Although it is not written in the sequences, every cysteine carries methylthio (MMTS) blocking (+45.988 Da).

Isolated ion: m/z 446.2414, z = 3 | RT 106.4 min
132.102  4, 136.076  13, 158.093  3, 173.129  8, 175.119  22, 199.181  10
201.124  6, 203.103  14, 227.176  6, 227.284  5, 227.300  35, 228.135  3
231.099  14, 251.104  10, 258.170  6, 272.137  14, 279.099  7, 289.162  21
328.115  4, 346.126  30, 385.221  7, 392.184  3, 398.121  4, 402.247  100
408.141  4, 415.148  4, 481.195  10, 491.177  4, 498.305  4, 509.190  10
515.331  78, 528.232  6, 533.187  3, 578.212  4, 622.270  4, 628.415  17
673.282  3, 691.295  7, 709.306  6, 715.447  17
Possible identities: {"TEDYLSLILNR": "very strong"}
Modifications: none
Chemical formula: C59H97N15O20
Explained intensity: 87%
Bonds covered: 9 of 10
Taxon: Bos taurus
Assigned peaks: 402.25 (y3) | 515.33 (y4) | 346.13 (b3) | 175.12 (y1) | 289.16 (y2) | 628.42 (y5) | 715.45 (y6) | 203.10 (a2) | 272.14 (y2-17) | 231.10 (b2) | 136.08 (imm. Y) | 199.18 (int(LI-28)) | 509.19 (b4) | 481.20 (a4) | 251.10 (int(DY-28)) | 173.13 (int(LS-28)) | 279.10 (int(DY)) | 385.22 (y3-17) | 691.30 (b6-18) | 201.12 (int(LS)) | 709.31 (b6) | 258.17 (y4^2+) | 227.18 (int(LI)) | 491.18 (b4-18) | 408.14 (int(EDY)) | 498.31 (y4-17) | 328.12 (b3-18) | 622.27 (b5) | 228.14 (int(LN)) | 392.18 (int(DYL)) | 158.09 (y1-17)

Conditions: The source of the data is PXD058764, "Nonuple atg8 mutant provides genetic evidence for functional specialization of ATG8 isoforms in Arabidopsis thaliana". This one is from Arabidopsis thaliana. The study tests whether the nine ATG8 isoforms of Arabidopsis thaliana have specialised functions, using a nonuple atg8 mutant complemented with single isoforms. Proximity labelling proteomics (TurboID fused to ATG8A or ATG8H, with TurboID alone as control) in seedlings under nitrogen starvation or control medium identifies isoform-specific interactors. Sample conditions: strain: Col-0; material: seedlings, 7-day-old; extract: streptavidin pull-down of biotinylated proteins, on-bead trypsin digest. Protein digestion was performed with trypsin. The peptide ions were fragmented by HCD; the mass spectrometer was Orbitrap Exploris 480.